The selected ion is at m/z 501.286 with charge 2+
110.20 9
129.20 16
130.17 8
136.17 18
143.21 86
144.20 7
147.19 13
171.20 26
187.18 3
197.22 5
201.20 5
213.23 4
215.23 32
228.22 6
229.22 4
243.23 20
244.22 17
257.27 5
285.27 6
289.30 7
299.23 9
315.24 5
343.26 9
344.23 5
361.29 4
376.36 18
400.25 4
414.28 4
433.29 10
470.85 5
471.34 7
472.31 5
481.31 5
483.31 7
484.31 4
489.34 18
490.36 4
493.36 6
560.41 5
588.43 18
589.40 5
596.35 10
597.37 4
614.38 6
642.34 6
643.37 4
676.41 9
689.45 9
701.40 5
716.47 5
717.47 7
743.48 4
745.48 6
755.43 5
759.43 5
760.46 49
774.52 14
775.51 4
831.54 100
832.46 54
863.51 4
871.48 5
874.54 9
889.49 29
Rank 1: AVGGEVISAAK - 0.99
Mods: none; Chemical formula: C43H76N12O15; Calculated monoisotopic mass: 1000.5553 Da; Intensity explained: 53%; Backbone bonds with an ion: 8 of 10; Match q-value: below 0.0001; From protein: Large ribosomal subunit protein uL15 (rpl15, A9A598); Precursor neutral mass: 1000.557 Da; Stretches of unproven order: A1-V2
Peak labels: 129.20 = y1-18; 143.21 = a2; 147.19 = y1; 171.20 = b2; 201.20 = y2-17; 228.22 = b3; 257.27 = a4; 285.27 = b4; 289.30 = y3; 376.36 = y4; 414.28 = b5; 471.34 = y5-18; 489.34 = y5; 490.36 = y5 isotope; 588.43 = y6; 589.40 = y6 isotope; 717.47 = y7; 774.52 = y8; 775.51 = y8 isotope; 831.54 = y9; 832.46 = y9 isotope

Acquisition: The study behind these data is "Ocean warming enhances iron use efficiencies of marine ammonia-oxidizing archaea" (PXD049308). The origin of the sample is Nitrosopumilus maritimus SCM1. Experimental condition: strain: SCM1; material: whole cells; medium: trace metal clean medium with 1 mM ammonia. For digestion, trypsin was used. Measurements were performed with Orbitrap Fusion as the instrument. Fragment m/z values are accurate only to about 0.5.